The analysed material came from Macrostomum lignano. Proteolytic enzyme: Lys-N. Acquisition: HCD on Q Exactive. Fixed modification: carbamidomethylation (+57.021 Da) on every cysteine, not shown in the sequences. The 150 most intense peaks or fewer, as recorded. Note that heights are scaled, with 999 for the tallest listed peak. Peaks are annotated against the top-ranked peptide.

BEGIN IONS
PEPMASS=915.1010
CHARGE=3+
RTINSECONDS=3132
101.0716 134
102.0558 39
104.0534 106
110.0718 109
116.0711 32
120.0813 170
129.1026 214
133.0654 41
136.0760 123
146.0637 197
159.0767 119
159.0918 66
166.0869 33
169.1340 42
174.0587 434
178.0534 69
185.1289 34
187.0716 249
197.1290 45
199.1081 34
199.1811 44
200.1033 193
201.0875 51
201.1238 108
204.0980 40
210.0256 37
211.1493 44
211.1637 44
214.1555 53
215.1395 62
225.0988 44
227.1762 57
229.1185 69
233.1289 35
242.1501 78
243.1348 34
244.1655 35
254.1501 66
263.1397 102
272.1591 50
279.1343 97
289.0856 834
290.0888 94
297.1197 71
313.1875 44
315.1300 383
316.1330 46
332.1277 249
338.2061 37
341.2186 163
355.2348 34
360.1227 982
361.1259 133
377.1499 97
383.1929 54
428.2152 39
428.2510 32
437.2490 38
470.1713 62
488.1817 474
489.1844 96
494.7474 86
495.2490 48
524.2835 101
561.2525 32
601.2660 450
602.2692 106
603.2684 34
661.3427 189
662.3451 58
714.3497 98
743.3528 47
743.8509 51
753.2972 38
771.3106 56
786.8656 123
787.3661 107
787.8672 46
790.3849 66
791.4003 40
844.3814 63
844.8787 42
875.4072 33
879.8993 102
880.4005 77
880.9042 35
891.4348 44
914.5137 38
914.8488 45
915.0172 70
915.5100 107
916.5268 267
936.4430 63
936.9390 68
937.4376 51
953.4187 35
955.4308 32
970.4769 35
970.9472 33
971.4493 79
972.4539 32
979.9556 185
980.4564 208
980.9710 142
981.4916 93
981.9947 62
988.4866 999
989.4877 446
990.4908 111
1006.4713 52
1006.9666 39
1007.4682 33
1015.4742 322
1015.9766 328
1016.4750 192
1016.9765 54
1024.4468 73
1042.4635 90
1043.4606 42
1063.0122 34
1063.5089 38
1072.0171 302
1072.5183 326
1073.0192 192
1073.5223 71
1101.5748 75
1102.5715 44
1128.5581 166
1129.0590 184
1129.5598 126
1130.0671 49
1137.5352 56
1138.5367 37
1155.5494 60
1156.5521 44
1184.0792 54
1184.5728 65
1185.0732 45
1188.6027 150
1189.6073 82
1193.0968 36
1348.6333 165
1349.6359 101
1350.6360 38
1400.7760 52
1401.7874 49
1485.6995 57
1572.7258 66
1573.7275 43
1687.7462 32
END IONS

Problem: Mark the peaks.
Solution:
437.2490	y3
524.2835	y4
661.3427	y5
790.3849	y6
891.4348	y7
988.4866	y8
494.7474	y8++
1101.5748	y9
1188.6027	y10
1348.6333	y11
1485.6995	y12
743.3528	y12++
1572.7258	y13
786.8656	y13++
1687.7462	y14
844.3814	y14++
879.8993	y15++
936.4430	y16++
979.9556	y17++
1015.4742	y18++
1072.0171	y19++
1128.5581	y20++
174.0587	b1
289.0856	b2
360.1227	b3
488.1817	b4
601.2660	b5
714.3497	b6
263.1397	y2-H2O
970.4769	y8-H2O
970.9472	y17-H2O++
1006.4713	y18-H2O++
1063.0122	y19-H2O++
1184.0792	y21-NH3++
470.1713	b4-H2O
146.0637	a1
332.1277	a3
159.0767	AS internal
185.1289	LA internal
187.0716	DA internal
199.1081	PT internal
199.1811	LL-CO internal
200.1033	AQ internal
201.1238	SL internal
214.1555	QL-CO internal
225.0988	SH internal
227.1762	LL internal
242.1501	QL internal
254.1501	LAS-H2O internal
272.1591	LAS internal
313.1875	AQL internal
315.1300	DAQ internal
355.2348	QLL internal
428.2152	DAQL internal
101.0716	Q immonium
102.0558	E immonium
104.0534	M immonium
110.0718	H immonium
136.0760	Y immonium
290.0888	b2 13C
316.1330	DAQ internal 13C
361.1259	b3 13C
489.1844	b4 13C
495.2490	y8++ 13C
602.2692	b5 13C
603.2684	b5 13C2
662.3451	y5 13C
743.8509	y12++ 13C
787.3661	y13++ 13C
787.8672	y13++ 13C2
844.8787	y14++ 13C
880.4005	y15++ 13C
880.9042	y15++ 13C2
936.9390	y16++ 13C
937.4376	y16++ 13C2
980.4564	y17++ 13C
989.4877	y8 13C
990.4908	y8 13C2
1006.9666	y18-H2O++ 13C
1007.4682	y18-H2O++ 13C2
1015.9766	y18++ 13C
1016.4750	y18++ 13C2
1016.9765	y18++ 13C3
1063.5089	y19-H2O++ 13C
1072.5183	y19++ 13C
1073.0192	y19++ 13C2
1073.5223	y19++ 13C3
1102.5715	y9 13C
1129.0590	y20++ 13C
1129.5598	y20++ 13C2
1130.0671	y20++ 13C3
1184.5728	y21-NH3++ 13C
1185.0732	y21-NH3++ 13C2
1189.6073	y10 13C
1349.6359	y11 13C
1350.6360	y11 13C2
1573.7275	y13 13C

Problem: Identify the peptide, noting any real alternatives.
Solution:
- (+42.01)-MDAQLLASLADSHCSIPTEHSRVY (99%)

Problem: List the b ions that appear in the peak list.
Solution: b1, b2, b3, b4, b5 and b6.